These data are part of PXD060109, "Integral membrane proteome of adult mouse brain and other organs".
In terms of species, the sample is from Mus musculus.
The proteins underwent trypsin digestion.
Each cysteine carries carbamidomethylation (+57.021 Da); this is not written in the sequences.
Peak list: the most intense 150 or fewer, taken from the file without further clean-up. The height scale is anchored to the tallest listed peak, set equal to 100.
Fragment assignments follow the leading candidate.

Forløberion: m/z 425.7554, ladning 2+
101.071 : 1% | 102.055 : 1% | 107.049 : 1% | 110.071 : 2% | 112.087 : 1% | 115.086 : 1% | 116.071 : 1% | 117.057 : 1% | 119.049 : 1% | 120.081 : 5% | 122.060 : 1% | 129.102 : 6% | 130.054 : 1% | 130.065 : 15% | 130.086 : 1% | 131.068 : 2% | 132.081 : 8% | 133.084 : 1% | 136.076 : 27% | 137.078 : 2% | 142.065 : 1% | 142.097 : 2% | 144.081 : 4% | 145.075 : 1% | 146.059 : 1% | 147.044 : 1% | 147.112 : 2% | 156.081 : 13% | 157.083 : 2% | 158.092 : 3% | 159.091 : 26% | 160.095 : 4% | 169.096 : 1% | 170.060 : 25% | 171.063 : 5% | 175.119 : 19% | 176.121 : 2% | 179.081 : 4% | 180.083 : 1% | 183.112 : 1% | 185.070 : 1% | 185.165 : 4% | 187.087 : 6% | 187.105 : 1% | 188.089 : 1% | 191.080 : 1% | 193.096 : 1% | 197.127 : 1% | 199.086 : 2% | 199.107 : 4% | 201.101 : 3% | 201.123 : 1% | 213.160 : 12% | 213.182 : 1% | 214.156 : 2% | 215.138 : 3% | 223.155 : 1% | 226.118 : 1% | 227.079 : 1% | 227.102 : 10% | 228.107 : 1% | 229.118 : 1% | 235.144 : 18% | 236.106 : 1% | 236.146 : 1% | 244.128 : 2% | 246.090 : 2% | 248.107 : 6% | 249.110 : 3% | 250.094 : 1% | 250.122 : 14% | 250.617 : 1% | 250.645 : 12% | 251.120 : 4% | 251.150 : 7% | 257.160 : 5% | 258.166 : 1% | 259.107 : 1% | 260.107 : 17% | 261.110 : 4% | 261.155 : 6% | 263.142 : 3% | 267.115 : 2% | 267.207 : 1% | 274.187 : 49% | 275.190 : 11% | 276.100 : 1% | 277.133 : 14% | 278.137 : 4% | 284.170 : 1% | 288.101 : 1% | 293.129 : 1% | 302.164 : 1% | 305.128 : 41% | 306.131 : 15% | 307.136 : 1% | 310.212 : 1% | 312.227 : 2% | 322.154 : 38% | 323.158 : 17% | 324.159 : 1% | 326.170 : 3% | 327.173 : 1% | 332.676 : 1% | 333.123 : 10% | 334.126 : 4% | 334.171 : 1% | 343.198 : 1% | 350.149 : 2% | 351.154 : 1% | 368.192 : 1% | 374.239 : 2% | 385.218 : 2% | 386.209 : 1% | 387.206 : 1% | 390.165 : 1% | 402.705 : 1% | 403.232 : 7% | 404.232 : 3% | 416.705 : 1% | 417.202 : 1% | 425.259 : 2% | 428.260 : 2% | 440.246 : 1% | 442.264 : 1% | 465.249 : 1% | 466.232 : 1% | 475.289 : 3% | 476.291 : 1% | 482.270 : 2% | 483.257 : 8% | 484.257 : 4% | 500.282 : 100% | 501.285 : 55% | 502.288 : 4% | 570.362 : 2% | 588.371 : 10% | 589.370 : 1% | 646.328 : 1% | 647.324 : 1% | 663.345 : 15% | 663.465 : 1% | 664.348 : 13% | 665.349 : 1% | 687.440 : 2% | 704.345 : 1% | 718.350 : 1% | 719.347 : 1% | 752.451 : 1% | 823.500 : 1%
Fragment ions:
| m/z | ion |
|---|---|
| 147.112 | y1 +K |
| 261.155 | y2 +N |
| 374.239 | y3 +L |
| 475.289 | y4 +T |
| 588.371 | y5 +L |
| 687.440 | y6 +V |
| 263.142 | b2 +YV |
| 129.102 | y1-H2O |
| 130.086 | y1-NH3 |
| 244.128 | y2-NH3 |
| 570.362 | y5-H2O |
| 235.144 | a2 |
| 136.076 | imm Y |
| 137.078 | imm Y 13C |
| 236.146 | a2 13C |
| 476.291 | y4 13C |
| 589.370 | y5 13C |
Sequence: YVLTLNK - highly likely
Formula: C40H67N9O11; Explained intensity: 10%; Cleavages seen: 6 of 6; Observed mass: 849.496 Da; Order not shown by the fragments: none